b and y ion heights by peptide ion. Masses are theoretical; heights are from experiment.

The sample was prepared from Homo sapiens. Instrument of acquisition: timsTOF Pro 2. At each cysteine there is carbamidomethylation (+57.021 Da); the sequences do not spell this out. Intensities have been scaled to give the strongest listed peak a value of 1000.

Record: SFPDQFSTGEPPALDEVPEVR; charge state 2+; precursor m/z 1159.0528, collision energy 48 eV
<mz>274.187</mz><i>478</i> (y2)
<mz>500.283</mz><i>471</i> (y4)
<mz>722.314</mz><i>610</i> (b6)
<mz>728.394</mz><i>618</i> (y6)
<mz>809.346</mz><i>478</i> (b7)
<mz>843.421</mz><i>529</i> (y7)
<mz>910.394</mz><i>147</i> (b8)
<mz>956.505</mz><i>522</i> (y8)
<mz>967.416</mz><i>544</i> (b9)
<mz>1027.542</mz><i>551</i> (y9)
<mz>1096.458</mz><i>1000</i> (b10)
<mz>1124.595</mz><i>522</i> (y10)
<mz>1221.647</mz><i>750</i> (y11)
<mz>1350.690</mz><i>338</i> (y12)
<mz>1361.601</mz><i>66</i> (b13)
<mz>1407.711</mz><i>441</i> (y13)
<mz>1508.759</mz><i>390</i> (y14)

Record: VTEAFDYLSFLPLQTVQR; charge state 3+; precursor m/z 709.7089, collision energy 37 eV
<mz>303.178</mz><i>143</i> (y2)
<mz>330.166</mz><i>292</i> (b3)
<mz>421.248</mz><i>416</i> (y7(2+))
<mz>477.790</mz><i>230</i> (y8(2+))
<mz>503.294</mz><i>325</i> (y4)
<mz>548.271</mz><i>175</i> (b5)
<mz>631.352</mz><i>260</i> (y5)
<mz>663.298</mz><i>205</i> (b6)
<mz>744.436</mz><i>257</i> (y6)
<mz>826.362</mz><i>172</i> (b7)
<mz>841.489</mz><i>1000</i> (y7)
<mz>939.446</mz><i>172</i> (b8)
<mz>954.573</mz><i>156</i> (y8)
<mz>1026.478</mz><i>179</i> (b9)
<mz>1101.641</mz><i>179</i> (y9)
<mz>1173.546</mz><i>29</i> (b10)
<mz>1188.674</mz><i>263</i> (y10)
<mz>1286.630</mz><i>29</i> (b11)
<mz>1301.758</mz><i>166</i> (y11)

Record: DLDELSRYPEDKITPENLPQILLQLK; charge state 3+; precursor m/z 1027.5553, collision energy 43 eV
<mz>473.188</mz><i>907</i> (b4)
<mz>501.340</mz><i>528</i> (y4)
<mz>703.424</mz><i>444</i> (y12(2+))
<mz>731.346</mz><i>1000</i> (b12(2+))
<mz>753.948</mz><i>556</i> (y13(2+))
<mz>787.888</mz><i>852</i> (b13(2+))
<mz>838.412</mz><i>593</i> (b14(2+))
<mz>952.619</mz><i>713</i> (y8)
<mz>992.468</mz><i>426</i> (b8)
<mz>1290.663</mz><i>972</i> (b22(2+))
<mz>1308.789</mz><i>500</i> (y11)
<mz>1333.591</mz><i>444</i> (b11)
<mz>1405.841</mz><i>621</i> (y12)

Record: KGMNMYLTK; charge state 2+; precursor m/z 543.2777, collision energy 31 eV
<mz>248.160</mz><i>428</i> (y2)
<mz>361.245</mz><i>638</i> (y3)
<mz>524.308</mz><i>486</i> (y4)
<mz>562.248</mz><i>457</i> (b5)
<mz>655.348</mz><i>510</i> (y5)
<mz>725.311</mz><i>1000</i> (b6)
<mz>769.391</mz><i>376</i> (y6)
<mz>838.395</mz><i>748</i> (b7)
<mz>900.432</mz><i>224</i> (y7)
<mz>939.443</mz><i>348</i> (b8)
<mz>957.453</mz><i>414</i> (y8)

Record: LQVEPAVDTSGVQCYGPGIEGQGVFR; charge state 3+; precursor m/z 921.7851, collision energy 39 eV
<mz>242.150</mz><i>275</i> (b2)
<mz>322.187</mz><i>190</i> (y2)
<mz>341.218</mz><i>350</i> (b3)
<mz>421.256</mz><i>107</i> (y3)
<mz>453.246</mz><i>131</i> (y8(2+))
<mz>470.261</mz><i>740</i> (b4)
<mz>478.277</mz><i>212</i> (y4)
<mz>530.283</mz><i>694</i> (y10(2+))
<mz>558.793</mz><i>431</i> (y11(2+))
<mz>567.314</mz><i>91</i> (b5)
<mz>606.336</mz><i>169</i> (y5)
<mz>638.351</mz><i>94</i> (b6)
<mz>640.325</mz><i>172</i> (y12(2+))
<mz>663.357</mz><i>650</i> (y6)
<mz>720.340</mz><i>132</i> (y13(2+))
<mz>737.419</mz><i>1000</i> (b7)
<mz>784.370</mz><i>110</i> (y14(2+))
<mz>792.400</mz><i>674</i> (y7)
<mz>833.904</mz><i>79</i> (y15(2+))
<mz>852.446</mz><i>362</i> (b8)
<mz>862.415</mz><i>90</i> (y16(2+))
<mz>905.484</mz><i>148</i> (y8)
<mz>905.931</mz><i>107</i> (y17(2+))
<mz>953.494</mz><i>231</i> (b9)
<mz>956.455</mz><i>116</i> (y18(2+))
<mz>962.505</mz><i>110</i> (y9)
<mz>1013.968</mz><i>132</i> (y19(2+))
<mz>1040.526</mz><i>126</i> (b10)
<mz>1059.558</mz><i>714</i> (y10)
<mz>1063.502</mz><i>149</i> (y20(2+))
<mz>1097.547</mz><i>129</i> (b11)
<mz>1099.021</mz><i>137</i> (y21(2+))
<mz>1116.580</mz><i>554</i> (y11)
<mz>1147.547</mz><i>173</i> (y22(2+))
<mz>1196.616</mz><i>262</i> (b12)
<mz>1212.068</mz><i>100</i> (y23(2+))
<mz>1261.603</mz><i>114</i> (y24(2+))
<mz>1279.643</mz><i>135</i> (y12)
<mz>1324.674</mz><i>79</i> (b13)
<mz>1439.674</mz><i>64</i> (y13)
<mz>1484.705</mz><i>90</i> (b14)
<mz>1567.732</mz><i>61</i> (y14)
<mz>1647.768</mz><i>107</i> (b15)

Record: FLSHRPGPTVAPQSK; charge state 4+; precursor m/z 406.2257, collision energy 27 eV
<mz>261.160</mz><i>262</i> (b2)
<mz>362.203</mz><i>787</i> (y3)
<mz>398.217</mz><i>851</i> (b7(2+))
<mz>459.256</mz><i>1000</i> (y4)
<mz>485.251</mz><i>582</i> (b4)
<mz>497.267</mz><i>958</i> (b9(2+))
<mz>530.293</mz><i>724</i> (y5)
<mz>582.320</mz><i>752</i> (b11(2+))
<mz>641.352</mz><i>511</i> (b5)
<mz>730.409</mz><i>404</i> (y7)
<mz>738.391</mz><i>142</i> (b14(2+))
<mz>795.426</mz><i>617</i> (b7)
<mz>993.526</mz><i>362</i> (b9)

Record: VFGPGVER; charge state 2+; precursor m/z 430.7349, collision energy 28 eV
<mz>401.218</mz><i>309</i> (b4)
<mz>403.230</mz><i>323</i> (y3)
<mz>460.251</mz><i>265</i> (y4)
<mz>557.304</mz><i>312</i> (y5)
<mz>557.308</mz><i>180</i> (b6)
<mz>614.326</mz><i>1000</i> (y6)
<mz>761.394</mz><i>721</i> (y7)

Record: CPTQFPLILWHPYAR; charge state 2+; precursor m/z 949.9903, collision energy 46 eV
<mz>359.138</mz><i>289</i> (b3)
<mz>487.197</mz><i>537</i> (b4)
<mz>506.272</mz><i>390</i> (y4)
<mz>634.265</mz><i>1000</i> (b5)
<mz>643.331</mz><i>585</i> (y5)
<mz>829.410</mz><i>224</i> (y6)
<mz>844.402</mz><i>89</i> (b7)
<mz>942.494</mz><i>711</i> (y7)
<mz>957.486</mz><i>480</i> (b8)
<mz>1055.578</mz><i>252</i> (y8)
<mz>1070.570</mz><i>98</i> (b9)
<mz>1168.663</mz><i>207</i> (y9)
<mz>1256.650</mz><i>142</i> (b10)
<mz>1265.715</mz><i>374</i> (y10)
<mz>1393.708</mz><i>134</i> (b11)
<mz>1412.784</mz><i>98</i> (y11)
<mz>1641.890</mz><i>146</i> (y13)

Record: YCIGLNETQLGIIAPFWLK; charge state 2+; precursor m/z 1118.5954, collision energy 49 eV
<mz>324.101</mz><i>315</i> (b2)
<mz>437.185</mz><i>255</i> (b3)
<mz>446.276</mz><i>326</i> (y3)
<mz>494.207</mz><i>391</i> (b4)
<mz>607.291</mz><i>543</i> (b5)
<mz>690.397</mz><i>1000</i> (y5)
<mz>721.334</mz><i>527</i> (b6)
<mz>761.434</mz><i>587</i> (y6)
<mz>850.376</mz><i>174</i> (b7)
<mz>874.519</mz><i>212</i> (y7)
<mz>951.424</mz><i>380</i> (b8)
<mz>987.603</mz><i>342</i> (y8)
<mz>1044.624</mz><i>342</i> (y9)
<mz>1079.483</mz><i>120</i> (b9)
<mz>1157.708</mz><i>467</i> (y10)
<mz>1192.567</mz><i>451</i> (b10)
<mz>1249.588</mz><i>141</i> (b11)
<mz>1285.767</mz><i>103</i> (y11)
<mz>1362.672</mz><i>255</i> (b12)
<mz>1475.756</mz><i>277</i> (b13)
<mz>1546.793</mz><i>217</i> (b14)
<mz>1629.900</mz><i>500</i> (y14)

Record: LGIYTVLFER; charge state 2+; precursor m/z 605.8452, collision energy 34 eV
<mz>284.197</mz><i>763</i> (b3)
<mz>304.162</mz><i>313</i> (y2)
<mz>451.230</mz><i>877</i> (y3)
<mz>564.314</mz><i>983</i> (y4)
<mz>663.382</mz><i>1000</i> (y5)
<mz>764.430</mz><i>475</i> (y6)
<mz>927.493</mz><i>805</i> (y7)
<mz>1040.578</mz><i>106</i> (y8)
<mz>1097.599</mz><i>365</i> (y9)

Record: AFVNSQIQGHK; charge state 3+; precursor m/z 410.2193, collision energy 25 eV
<mz>219.113</mz><i>366</i> (b2)
<mz>341.193</mz><i>371</i> (y3)
<mz>399.217</mz><i>853</i> (y7(2+))
<mz>456.238</mz><i>721</i> (y8(2+))
<mz>469.252</mz><i>633</i> (y4)
<mz>505.773</mz><i>598</i> (y9(2+))
<mz>582.336</mz><i>478</i> (y5)
<mz>710.394</mz><i>207</i> (y6)
<mz>797.426</mz><i>1000</i> (y7)
<mz>911.469</mz><i>386</i> (y8)